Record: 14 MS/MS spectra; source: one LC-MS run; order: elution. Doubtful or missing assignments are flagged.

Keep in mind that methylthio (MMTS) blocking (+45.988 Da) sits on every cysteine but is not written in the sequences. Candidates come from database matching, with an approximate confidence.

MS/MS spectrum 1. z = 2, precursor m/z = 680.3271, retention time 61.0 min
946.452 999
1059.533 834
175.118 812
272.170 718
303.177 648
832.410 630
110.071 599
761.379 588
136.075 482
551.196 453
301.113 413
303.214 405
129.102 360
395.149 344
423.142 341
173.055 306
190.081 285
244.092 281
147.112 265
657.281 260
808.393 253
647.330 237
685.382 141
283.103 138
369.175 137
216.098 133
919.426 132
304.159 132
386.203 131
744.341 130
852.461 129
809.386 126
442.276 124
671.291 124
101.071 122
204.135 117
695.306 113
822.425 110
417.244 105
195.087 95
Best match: GN(+0.98)QLNANTELER
Probability: 0.98
Close rivals: none close
Precursor mass error: -2.2 ppm
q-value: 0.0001
Protein match: E3 ubiquitin-protein ligase RSP5 (RSP5, P39940)
Peak assignments:
946.452: y8
1059.533: y9
175.118: y1
832.410: y7
761.379: y6
301.113: b3
173.055: b2
244.092: N(+0.98)Q internal
647.330: y5
283.103: b3-H2O
216.098: NT internal
304.159: y2
744.341: y6-NH3
101.071: immonium Q
695.306: b7-H2O
417.244: y3

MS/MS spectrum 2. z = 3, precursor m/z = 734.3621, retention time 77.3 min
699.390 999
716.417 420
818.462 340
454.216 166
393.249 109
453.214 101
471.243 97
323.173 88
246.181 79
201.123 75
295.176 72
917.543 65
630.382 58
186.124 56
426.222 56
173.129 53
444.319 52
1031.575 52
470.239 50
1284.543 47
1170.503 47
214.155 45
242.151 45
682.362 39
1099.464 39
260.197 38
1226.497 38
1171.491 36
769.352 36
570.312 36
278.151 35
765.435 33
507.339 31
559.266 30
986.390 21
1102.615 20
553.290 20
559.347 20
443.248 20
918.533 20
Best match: ISESTHNTNN(+0.98)ANVTSADALIK
Probability: 0.45
Close rivals: ISESTHNTN(+0.98)NANVTSADALIK (confidence 0.45); ISESTHN(+0.98)TNNANVTSADALIK (confidence 0.10)
Protein match: Eukaryotic peptide chain release factor GTP-binding subunit (SUP35, P05453)
Peak assignments (first sequence):
818.462: y8
201.123: b2
917.543: y9
630.382: y6
173.129: a2
444.319: y4
1031.575: y10
1284.543: b12
1170.503: b11
1099.464: b10
260.197: y2
769.352: b7
1102.615: y11
559.347: y5

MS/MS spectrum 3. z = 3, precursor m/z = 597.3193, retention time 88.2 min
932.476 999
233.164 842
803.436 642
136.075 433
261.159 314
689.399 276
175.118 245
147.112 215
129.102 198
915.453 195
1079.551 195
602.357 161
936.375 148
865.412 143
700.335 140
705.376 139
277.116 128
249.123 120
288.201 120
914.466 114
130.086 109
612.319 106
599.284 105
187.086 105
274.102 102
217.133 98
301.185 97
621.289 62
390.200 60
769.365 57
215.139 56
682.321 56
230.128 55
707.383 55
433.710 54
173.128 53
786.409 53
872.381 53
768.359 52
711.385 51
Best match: RNQAETLDSIHTYLK selected as M+1
Probability: 0.60
Close rivals: none close
Peak assignments:
136.075: immonium Y
147.112: y1
129.102: y1-H2O
700.335: b6
130.086: y1-NH3
599.284: b5
682.321: b6-H2O

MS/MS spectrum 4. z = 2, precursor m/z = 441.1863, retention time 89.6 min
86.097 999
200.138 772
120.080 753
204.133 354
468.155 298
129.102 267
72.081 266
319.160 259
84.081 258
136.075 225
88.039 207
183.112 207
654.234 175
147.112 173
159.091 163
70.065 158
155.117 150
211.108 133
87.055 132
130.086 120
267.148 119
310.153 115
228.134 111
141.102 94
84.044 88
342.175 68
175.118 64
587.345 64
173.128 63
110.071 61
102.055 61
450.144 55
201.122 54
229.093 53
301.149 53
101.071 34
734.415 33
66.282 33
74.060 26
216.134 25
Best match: NLWCN(+0.98)GK
Probability: 0.99
Close rivals: none close
Precursor mass error: +1.0 ppm
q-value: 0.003
Protein match: Uncharacterized protein YMR160W (YMR160W, Q03823)
Peak assignments:
86.097: immonium L/I
200.138: a2
204.133: y2
468.155: y4
129.102: y1-H2O
319.160: y3
84.081: immonium K-NH3
654.234: y5
147.112: y1
159.091: immonium W
211.108: b2-NH3
87.055: a1
130.086: y1-NH3
228.134: b2
450.144: y4-H2O
301.149: y3-H2O

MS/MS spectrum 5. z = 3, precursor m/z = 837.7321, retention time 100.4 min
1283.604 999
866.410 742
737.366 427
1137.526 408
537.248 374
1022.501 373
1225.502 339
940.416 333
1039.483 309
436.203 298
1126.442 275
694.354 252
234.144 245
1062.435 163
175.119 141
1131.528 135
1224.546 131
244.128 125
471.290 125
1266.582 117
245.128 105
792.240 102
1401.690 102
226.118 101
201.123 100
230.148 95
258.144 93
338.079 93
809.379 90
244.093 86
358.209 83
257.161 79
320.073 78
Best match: TKQINENTSDLEDGVESITSDSK selected as M+1
Probability: 0.99
Close rivals: none close
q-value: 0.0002
Protein match: Leu/Val/Ile amino-acid permease (BAP2, P38084)
Peak assignments:
866.410: y8
737.366: y7
1137.526: y11
537.248: y5
1022.501: y10
436.203: y4
234.144: y2
1131.528: b10
471.290: b4
1266.582: y12
201.123: SI internal
230.148: b2
244.093: NE internal
358.209: b3
257.161: KQ internal

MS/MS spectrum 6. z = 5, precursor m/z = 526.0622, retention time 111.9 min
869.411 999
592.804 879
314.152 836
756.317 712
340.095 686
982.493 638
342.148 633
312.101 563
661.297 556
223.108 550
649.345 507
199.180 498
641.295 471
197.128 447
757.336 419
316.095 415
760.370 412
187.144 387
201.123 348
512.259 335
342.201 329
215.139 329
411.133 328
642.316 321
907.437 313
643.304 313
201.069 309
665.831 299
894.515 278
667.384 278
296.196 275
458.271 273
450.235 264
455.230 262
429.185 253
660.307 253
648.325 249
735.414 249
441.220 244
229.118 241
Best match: NSDDQQEAVELVIGLDSEHDKKR selected as M+1
Probability: 0.60
Close rivals: none close
Peak assignments:
592.804: y10(2+)
649.345: y11(2+)
342.201: y5(2+)
450.235: y7(2+)

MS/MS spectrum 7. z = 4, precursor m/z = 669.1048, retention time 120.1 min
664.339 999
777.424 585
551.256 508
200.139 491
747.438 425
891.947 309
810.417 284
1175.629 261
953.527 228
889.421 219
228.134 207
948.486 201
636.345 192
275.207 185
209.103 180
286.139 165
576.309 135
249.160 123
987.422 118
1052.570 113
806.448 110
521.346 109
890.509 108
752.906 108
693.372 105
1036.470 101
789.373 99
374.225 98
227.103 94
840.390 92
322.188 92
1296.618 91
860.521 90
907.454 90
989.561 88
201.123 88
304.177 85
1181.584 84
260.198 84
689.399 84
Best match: HALGN(+0.98)GIILYDSNKGEELPEFVKK selected as M+1
Probability: 0.90
Close rivals: none close
Protein match: Vitamin H transporter (VHT1, P53241)
Peak assignments:
664.339: b7
777.424: b8
551.256: b6
747.438: y6
891.947: y15(2+)
810.417: y14(2+)
1175.629: y10
948.486: y16(2+)
636.345: a7
275.207: y2
209.103: b2
286.139: LGN(+0.98) internal
1052.570: y18-H2O(2+)
521.346: y4
890.509: b9
752.906: y13(2+)
374.225: y6(2+)
227.103: PE internal
322.188: b3
860.521: y7
989.561: y8
304.177: b3-H2O

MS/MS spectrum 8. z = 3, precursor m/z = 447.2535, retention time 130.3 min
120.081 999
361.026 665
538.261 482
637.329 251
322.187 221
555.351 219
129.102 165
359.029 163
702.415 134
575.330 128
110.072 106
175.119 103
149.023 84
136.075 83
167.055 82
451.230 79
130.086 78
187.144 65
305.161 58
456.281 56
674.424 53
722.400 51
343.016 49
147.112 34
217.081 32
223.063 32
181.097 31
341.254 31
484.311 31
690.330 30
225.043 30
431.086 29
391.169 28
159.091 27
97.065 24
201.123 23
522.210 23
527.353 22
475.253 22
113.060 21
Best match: KLVDVFVSEFR selected as M+1
Probability: 0.99
Close rivals: none close
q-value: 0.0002
Protein match: Bifunctional protein RIB2 (RIB2, Q12362)
Peak assignments:
120.081: immonium F
538.261: y4
637.329: y5
322.187: y2
555.351: b5
702.415: b6
175.119: y1
451.230: y3
305.161: y2-NH3
456.281: b4
674.424: a6
217.081: SE internal
341.254: b3
527.353: a5

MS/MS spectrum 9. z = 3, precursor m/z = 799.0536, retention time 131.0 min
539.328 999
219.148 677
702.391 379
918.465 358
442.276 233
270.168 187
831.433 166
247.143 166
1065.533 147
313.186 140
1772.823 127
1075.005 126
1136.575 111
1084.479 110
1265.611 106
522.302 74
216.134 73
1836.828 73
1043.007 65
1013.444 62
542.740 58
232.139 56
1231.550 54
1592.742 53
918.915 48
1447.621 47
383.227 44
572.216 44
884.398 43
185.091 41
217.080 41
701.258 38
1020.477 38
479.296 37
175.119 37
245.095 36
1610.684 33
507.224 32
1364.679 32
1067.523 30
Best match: NTGQTPSLGSVM(+15.99)ESNNSARNRR selected as M+3
Probability: 0.35
Close rivals: MSLQFSNGSRHVCLRSGAGSVR (confidence 0.10)
Peak assignments (first sequence):
175.119: y1

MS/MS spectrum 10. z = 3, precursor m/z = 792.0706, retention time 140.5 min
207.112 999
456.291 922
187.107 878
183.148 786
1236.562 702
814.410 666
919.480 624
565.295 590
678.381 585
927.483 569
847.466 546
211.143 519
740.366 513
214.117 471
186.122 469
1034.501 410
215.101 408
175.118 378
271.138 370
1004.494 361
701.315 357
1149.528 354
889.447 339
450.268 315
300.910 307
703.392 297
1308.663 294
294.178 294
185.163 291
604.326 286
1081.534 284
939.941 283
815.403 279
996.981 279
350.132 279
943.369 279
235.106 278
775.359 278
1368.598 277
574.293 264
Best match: GHELTYILPISDN(+0.98)GGSTSEILR selected as M+1
Probability: 0.80
Close rivals: none close
Peak assignments:
1236.562: y12
814.410: b7
919.480: y9
927.483: b8
1034.501: y10
175.118: y1
701.315: b6
1149.528: y11
1081.534: y20-NH3(2+)

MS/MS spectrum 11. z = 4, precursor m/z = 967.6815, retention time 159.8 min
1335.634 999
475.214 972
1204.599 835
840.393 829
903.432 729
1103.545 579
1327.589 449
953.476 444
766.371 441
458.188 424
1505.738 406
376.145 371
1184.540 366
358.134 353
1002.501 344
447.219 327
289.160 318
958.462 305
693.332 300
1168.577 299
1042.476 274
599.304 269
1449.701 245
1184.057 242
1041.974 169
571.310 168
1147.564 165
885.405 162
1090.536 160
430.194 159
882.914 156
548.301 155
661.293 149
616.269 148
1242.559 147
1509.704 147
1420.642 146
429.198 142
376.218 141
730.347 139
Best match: SSSNVWGYFSVGNN(+0.98)GNIHSFSDSQFGHIFAFGENR selected as M+1
Probability: 0.45
Close rivals: SSSNVWGYFSVGNNGN(+0.98)IHSFSDSQFGHIFAFGENR selected as M+1 (confidence 0.30); SSSNVWGYFSVGN(+0.98)NGNIHSFSDSQFGHIFAFGENR selected as M+1 (confidence 0.10)
Protein match: Acetyl-CoA carboxylase (ACC1, Q00955)
Peak assignments (first sequence):
475.214: b5
840.393: y7
953.476: y8
458.188: b5-NH3
376.145: b4
358.134: b4-H2O
447.219: a5
289.160: y2
693.332: y6
1042.476: y18(2+)+i
1184.057: y21(2+)
1041.974: y18(2+)
1147.564: y10
1090.536: y9
661.293: b6
1509.704: y13

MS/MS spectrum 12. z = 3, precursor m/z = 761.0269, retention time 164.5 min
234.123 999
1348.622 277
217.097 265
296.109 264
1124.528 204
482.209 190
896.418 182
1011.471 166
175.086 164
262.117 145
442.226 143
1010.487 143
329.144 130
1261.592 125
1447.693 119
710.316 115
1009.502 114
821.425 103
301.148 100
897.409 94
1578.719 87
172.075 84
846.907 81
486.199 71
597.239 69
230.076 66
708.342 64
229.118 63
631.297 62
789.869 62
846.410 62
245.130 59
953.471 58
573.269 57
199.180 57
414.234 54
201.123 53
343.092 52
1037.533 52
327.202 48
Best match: NFN(+0.98)GGVLMVSHDISVIDSVCK
Probability: 0.90
Close rivals: none close
Precursor mass error: +0.0 ppm
Protein match: Protein GCN20 (GCN20, P43535)
Peak assignments:
234.123: a2
1348.622: y12
296.109: y2
1124.528: y10
482.209: y4
896.418: y8
262.117: b2
1010.487: y19(2+)
329.144: N(+0.98)GGV internal
1261.592: y11
1447.693: y13
710.316: y6
1009.502: y9
1578.719: y14
846.907: y15(2+)+i
597.239: y5
230.076: N(+0.98)GG internal
229.118: DI internal
631.297: y11(2+)
789.869: y14(2+)
846.410: y15(2+)
245.130: LM internal
201.123: IS internal
327.202: GGVL internal

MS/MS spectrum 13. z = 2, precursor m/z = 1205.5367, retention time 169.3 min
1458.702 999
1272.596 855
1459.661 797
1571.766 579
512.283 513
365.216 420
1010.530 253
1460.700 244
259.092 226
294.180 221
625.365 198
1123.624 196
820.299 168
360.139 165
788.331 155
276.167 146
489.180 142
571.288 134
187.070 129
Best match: GETEEEYLWCIEQQLFAFK selected as M+1
Probability: 0.90
Close rivals: none close
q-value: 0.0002
Protein match: Adenosylhomocysteinase (SAH1, P39954)
Peak assignments:
1458.702: y11
1272.596: y10
1571.766: y12
512.283: y4
365.216: y3
1010.530: y8
259.092: EE internal
294.180: y2
625.365: y5
1123.624: y9
820.299: b7-H2O
360.139: ETE internal
276.167: y2-H2O
489.180: ETEE internal
187.070: b2

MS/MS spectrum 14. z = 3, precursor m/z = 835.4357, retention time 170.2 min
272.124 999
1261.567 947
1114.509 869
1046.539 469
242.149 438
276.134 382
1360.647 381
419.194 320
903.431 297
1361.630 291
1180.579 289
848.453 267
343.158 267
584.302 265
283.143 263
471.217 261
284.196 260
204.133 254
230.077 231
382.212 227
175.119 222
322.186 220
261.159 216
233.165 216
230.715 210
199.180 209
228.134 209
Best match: LQDNILGIFQVFSSDIHDVEGR selected as M+2
Probability: 0.90
Close rivals: none close
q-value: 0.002
Protein match: Serine/threonine-protein kinase MEC1 (MEC1, P38111)
Peak assignments:
1261.567: y11
1114.509: y10
242.149: b2
1360.647: y12
343.158: DNI internal
584.302: b5
471.217: b4
284.196: ILG internal
175.119: y1

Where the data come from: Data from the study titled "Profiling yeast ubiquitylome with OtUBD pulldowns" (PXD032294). Biological source: Saccharomyces cerevisiae. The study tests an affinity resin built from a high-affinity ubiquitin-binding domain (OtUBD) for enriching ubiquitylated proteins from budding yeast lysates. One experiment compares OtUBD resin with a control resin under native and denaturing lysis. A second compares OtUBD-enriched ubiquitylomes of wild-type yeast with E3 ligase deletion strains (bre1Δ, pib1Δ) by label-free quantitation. Experimental condition: material: whole cell lysate, affinity pulldown eluate; medium: YPD; time: mid-exponential phase. Protease for the digest: trypsin. Data were collected on Q Exactive.